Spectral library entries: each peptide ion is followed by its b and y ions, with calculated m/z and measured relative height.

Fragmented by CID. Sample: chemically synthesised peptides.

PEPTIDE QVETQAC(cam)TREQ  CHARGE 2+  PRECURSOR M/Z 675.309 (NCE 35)
pico 228.134 intens. 8 (b2)
pico 276.119 intens. 11 (y2)
pico 357.177 intens. 9 (b3)
pico 432.220 intens. 46 (y3)
pico 446.701 intens. 2 (y7++)
pico 458.225 intens. 7 (b4)
pico 497.225 intens. 29 (y8++)
pico 533.268 intens. 57 (y4)
pico 537.753 intens. 3 (b9++)
pico 561.746 intens. 14 (y9++)
pico 586.283 intens. 16 (b5)
pico 602.275 intens. 43 (b10++)
pico 611.280 intens. 8 (y10++)
pico 657.320 intens. 87 (b6)
pico 693.298 intens. 97 (y5)
pico 764.336 intens. 100 (y6)
pico 817.351 intens. 9 (b7)
pico 892.394 intens. 32 (y7)
pico 918.399 intens. 12 (b8)
pico 993.442 intens. 41 (y8)
pico 1074.500 intens. 29 (b9)
pico 1122.484 intens. 45 (y9)
pico 1203.542 intens. 28 (b10)

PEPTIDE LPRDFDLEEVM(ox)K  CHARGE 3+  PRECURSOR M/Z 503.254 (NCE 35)
pico 147.113 intens. 1 (y1)
pico 211.144 intens. 1 (b2)
pico 241.640 intens. 3 (b4++)
pico 261.633 intens. 1 (y4++)
pico 294.148 intens. 10 (y2)
pico 315.174 intens. 1 (b5++)
pico 326.155 intens. 3 (y5++)
pico 367.245 intens. 2 (b3)
pico 372.687 intens. 73 (b6++)
pico 382.697 intens. 29 (y6++)
pico 393.217 intens. 27 (y3)
pico 429.229 intens. 36 (b7++)
pico 440.210 intens. 9 (y7++)
pico 482.272 intens. 39 (b4)
pico 493.751 intens. 59 (b8++)
pico 513.744 intens. 1 (y8++)
pico 522.259 intens. 78 (y4)
pico 558.272 intens. 21 (b9++)
pico 607.806 intens. 6 (b10++)
pico 629.341 intens. 6 (b5)
pico 649.308 intens. 10 (y10++)
pico 651.302 intens. 100 (y5)
pico 681.324 intens. 22 (b11++)
pico 697.835 intens. 63 (y11++)
pico 744.367 intens. 70 (b6)
pico 764.386 intens. 22 (y6)
pico 857.452 intens. 17 (b7)
pico 879.413 intens. 2 (y7)
pico 986.494 intens. 4 (b8)
pico 1115.537 intens. 1 (b9)

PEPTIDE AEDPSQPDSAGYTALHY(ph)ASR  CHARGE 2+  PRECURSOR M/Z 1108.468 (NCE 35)
pico 576.218 intens. 3 (y4)
pico 609.769 intens. 2 (y10++)
pico 628.257 intens. 7 (b6)
pico 713.277 intens. 8 (y5)
pico 794.843 intens. 8 (y14++)
pico 826.361 intens. 5 (y6)
pico 840.337 intens. 4 (b8)
pico 897.398 intens. 4 (y7)
pico 902.389 intens. 15 (y16++)
pico 927.369 intens. 1 (b9)
pico 942.378 intens. 22 (b17++)
pico 950.915 intens. 100 (y17++)
pico 998.406 intens. 8 (b10)
pico 1008.428 intens. 7 (y18++)
pico 1072.950 intens. 1 (y19++)
pico 1161.509 intens. 1 (y9)
pico 1218.491 intens. 12 (b12)
pico 1289.567 intens. 3 (y11)
pico 1376.599 intens. 17 (y12)
pico 1390.576 intens. 1 (b14)
pico 1491.626 intens. 2 (y13)
pico 1503.660 intens. 2 (b15)
pico 1588.679 intens. 28 (y14)
pico 1640.719 intens. 2 (b16)